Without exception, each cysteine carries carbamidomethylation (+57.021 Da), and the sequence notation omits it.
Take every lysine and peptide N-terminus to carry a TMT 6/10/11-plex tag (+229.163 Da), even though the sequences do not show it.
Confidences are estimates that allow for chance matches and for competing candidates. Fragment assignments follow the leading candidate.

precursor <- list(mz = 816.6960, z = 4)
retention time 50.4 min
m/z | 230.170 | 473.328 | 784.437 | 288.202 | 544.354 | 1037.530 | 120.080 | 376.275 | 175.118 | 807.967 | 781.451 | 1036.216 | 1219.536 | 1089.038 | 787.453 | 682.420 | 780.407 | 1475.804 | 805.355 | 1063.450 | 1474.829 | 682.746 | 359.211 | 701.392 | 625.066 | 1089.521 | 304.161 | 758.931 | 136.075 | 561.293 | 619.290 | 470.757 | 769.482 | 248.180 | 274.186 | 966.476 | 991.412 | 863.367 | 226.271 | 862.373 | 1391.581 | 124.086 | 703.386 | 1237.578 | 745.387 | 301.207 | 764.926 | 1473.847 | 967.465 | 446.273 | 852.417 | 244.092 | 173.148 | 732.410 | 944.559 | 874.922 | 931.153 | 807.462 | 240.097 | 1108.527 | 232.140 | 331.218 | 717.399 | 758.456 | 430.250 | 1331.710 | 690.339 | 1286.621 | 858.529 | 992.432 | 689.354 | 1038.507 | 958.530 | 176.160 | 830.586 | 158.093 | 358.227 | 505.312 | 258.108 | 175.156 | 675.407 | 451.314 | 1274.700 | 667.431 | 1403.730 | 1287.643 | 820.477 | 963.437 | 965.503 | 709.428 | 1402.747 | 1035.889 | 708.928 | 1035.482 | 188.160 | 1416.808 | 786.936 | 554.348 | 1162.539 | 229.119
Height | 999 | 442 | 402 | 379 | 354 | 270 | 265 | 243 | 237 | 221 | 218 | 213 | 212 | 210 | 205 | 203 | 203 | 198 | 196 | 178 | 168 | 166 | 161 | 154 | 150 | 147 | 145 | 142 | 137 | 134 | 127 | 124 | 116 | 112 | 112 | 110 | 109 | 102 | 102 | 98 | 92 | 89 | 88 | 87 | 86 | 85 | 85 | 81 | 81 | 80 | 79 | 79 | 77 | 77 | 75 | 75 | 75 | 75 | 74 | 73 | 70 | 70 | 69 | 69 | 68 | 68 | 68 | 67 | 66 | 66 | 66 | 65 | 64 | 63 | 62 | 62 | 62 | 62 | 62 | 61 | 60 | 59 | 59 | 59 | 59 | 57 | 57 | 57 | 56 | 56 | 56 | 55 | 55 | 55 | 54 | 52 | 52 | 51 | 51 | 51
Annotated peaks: y(1)+ = 376.275, y(2)+ = 473.328, y(3)+ = 830.586, y(4)++ = 451.314, y(5)++ = 544.354, y(8)++ = 708.928, y(10)+++ = 625.066, y(12)+++ = 682.420, y(16)+++ = 820.477, b(1)+ = 359.211, b(2)+ = 430.250, b(3)+ = 561.293, b(4)+ = 690.339, b(5)+ = 805.355, b(6)+ = 862.373, b(7)+ = 991.412, b(9)+ = 1219.536, b(11)+ = 1391.581, b(12)++ = 874.922, b(16)++ = 1089.038, b(19)+++ = 931.153, b(14)-NH3++ = 966.476, a(1)+ = 331.218, tag ion = 230.170, y(8)++ isotope = 709.428
Peptide: EAMEDGEIDGN[+0.9840]KVTLDWAKPK (0.95)
Modifications: deamidation on N11
Monoisotopic mass: 3262.7567 Da
Precursor error: -0.5 ppm
Organism: Homo sapiens
Precursor neutral mass: 3262.755 Da

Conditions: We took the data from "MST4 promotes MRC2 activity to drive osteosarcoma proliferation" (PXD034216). Taxon: Homo sapiens. Sample details: strain: SaOS-2; material: osteosarcoma cells; tmt mix: MST4 overexpression and empty vector control, three replicates each. The proteins underwent trypsin digestion. Instrument: Orbitrap Fusion (fragmentation by HCD).